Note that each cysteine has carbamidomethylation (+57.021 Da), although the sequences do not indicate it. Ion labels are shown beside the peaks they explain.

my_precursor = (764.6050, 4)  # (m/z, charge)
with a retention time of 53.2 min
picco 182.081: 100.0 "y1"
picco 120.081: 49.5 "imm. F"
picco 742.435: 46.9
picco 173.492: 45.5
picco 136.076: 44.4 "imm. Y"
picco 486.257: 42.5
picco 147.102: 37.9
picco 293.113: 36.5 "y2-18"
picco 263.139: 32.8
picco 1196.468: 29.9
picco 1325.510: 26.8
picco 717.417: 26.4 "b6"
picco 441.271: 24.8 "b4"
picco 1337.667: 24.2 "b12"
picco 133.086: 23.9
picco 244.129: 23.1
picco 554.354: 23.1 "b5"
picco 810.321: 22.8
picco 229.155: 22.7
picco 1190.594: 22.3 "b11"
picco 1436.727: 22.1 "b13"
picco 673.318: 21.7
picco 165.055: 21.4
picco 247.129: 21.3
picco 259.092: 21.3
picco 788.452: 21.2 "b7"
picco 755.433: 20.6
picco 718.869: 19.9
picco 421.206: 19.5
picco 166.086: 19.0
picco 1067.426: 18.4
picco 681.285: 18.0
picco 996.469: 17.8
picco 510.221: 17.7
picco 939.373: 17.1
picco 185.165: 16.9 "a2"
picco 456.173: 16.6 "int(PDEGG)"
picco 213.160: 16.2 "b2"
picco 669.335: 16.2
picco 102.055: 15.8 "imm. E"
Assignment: IVDILYATDEGFVIPDEGGPQEEQEEY 0.90
Formula: C136H199N29O51
Calculated mass: 3054.3870 Da
Precursor mass error: +1.3 ppm
Share of listed intensity explained: 42%
Backbone bonds with an ion: 9 of 26
Protein match: Microtubule-associated protein RP/EB family member 1 (MAPRE1, Q15691)
Position in protein: 242-268
Taxon: Homo sapiens
Precursor neutral mass: 3054.391 Da
Order not shown by the fragments: I1-V2, D3-I4, T8-G11, I14-E26

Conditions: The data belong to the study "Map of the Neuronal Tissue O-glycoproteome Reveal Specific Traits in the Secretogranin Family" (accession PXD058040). Organism of origin: Homo sapiens. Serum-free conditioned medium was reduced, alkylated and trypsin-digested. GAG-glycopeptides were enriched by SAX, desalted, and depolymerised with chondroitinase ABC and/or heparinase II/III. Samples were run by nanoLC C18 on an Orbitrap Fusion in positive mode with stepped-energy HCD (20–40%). Recorded for this sample: strain: SH-SY5Y; material: conditioned culture medium (secretome); genotype: wild type; medium: serum-free RPMI. The protein sample was treated with trypsin for digestion. Peptides were fragmented with HCD and the spectra were recorded on Orbitrap Fusion.